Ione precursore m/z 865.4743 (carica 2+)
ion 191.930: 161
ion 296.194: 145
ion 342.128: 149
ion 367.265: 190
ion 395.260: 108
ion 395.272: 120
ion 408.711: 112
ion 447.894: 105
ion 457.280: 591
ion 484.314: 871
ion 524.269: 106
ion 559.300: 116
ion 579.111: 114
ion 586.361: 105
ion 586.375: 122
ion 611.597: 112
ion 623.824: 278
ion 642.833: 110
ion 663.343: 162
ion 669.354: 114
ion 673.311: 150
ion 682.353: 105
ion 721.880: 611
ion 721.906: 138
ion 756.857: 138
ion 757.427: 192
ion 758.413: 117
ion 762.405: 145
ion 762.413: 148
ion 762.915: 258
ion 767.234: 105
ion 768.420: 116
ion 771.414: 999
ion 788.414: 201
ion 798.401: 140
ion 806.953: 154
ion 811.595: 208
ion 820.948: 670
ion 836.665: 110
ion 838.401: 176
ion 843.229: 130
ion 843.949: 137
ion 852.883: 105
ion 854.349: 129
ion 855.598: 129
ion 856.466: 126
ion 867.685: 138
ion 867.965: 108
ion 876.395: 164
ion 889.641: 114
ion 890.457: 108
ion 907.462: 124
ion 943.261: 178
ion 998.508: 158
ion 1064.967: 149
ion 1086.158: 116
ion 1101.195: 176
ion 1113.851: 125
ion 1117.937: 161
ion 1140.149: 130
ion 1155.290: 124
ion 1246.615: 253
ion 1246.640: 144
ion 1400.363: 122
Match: SKQLPDESLFTPVVVA
P(correct): 0.99
Molecular formula: C79H128N18O25; Calculated monoisotopic mass: 1728.9298 Da; Bond coverage: 8 of 15; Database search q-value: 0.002; Protein match: Macrophage colony-stimulating factor 1 receptor (Csf1r, P09581); Species: Mus musculus
Fragment annotation: {"internal-PDE": 342.128, "b4": 457.280, "y5": 484.314, "b11++": 623.824, "b12-H2O++": 663.343, "b6": 669.354, "b13++": 721.880, "b14-H2O++": 762.413, "b14-NH3++": 762.915, "b14++": 771.414, "b7": 798.401, "b15++": 820.948, "p-H2O++": 856.466, "b9": 998.508, "b11": 1246.640}

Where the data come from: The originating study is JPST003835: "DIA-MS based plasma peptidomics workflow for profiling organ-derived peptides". The analysed material came from Mus musculus. Sample details: material: plasma; extract: endogenous peptide extract. No digest: the peptides were measured without adding a protease. The mass spectrometer used for acquisition was timsTOF HT.